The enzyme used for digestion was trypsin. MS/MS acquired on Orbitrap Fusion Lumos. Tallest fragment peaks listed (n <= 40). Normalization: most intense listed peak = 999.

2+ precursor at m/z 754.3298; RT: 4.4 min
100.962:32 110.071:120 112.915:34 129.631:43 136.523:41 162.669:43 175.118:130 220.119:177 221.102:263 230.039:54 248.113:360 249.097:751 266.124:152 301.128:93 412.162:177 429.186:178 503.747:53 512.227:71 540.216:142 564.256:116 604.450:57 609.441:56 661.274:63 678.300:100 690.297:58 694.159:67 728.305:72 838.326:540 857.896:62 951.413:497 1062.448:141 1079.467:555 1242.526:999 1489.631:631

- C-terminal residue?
  Arginine (R).

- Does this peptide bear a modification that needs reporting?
  Yes, it carries carbamidomethylation on C6.

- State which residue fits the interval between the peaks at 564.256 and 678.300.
  For a gap of 114.044, the match is asparagine (N), with residue mass 114.043.

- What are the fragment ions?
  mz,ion
175.118,y1
564.256,y5
678.300,y6
838.326,y7
951.413,y8
1079.467,y9
1242.526,y10
690.297,y11(2+)
266.124,b2
429.186,b3
661.274,y6-NH3
1062.448,y9-NH3
248.113,b2-H2O
249.097,b2-NH3
412.162,b3-NH3
540.216,b4-NH3
301.128,int. HY
110.071,imm. H

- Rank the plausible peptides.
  {"QHYQLC(cam)NGMSNR": 0.99}

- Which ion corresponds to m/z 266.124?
  m/z 266.124 is assigned as b2, that is, the first 2 residues (QH), charge 1+.

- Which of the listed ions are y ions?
  y1, y5, y6, y7, y8, y9, y10 and y11.

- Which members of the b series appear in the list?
  b2 and b3.

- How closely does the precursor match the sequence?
  The calculated m/z equals 754.3301; accordingly, the error equals -0.4 ppm.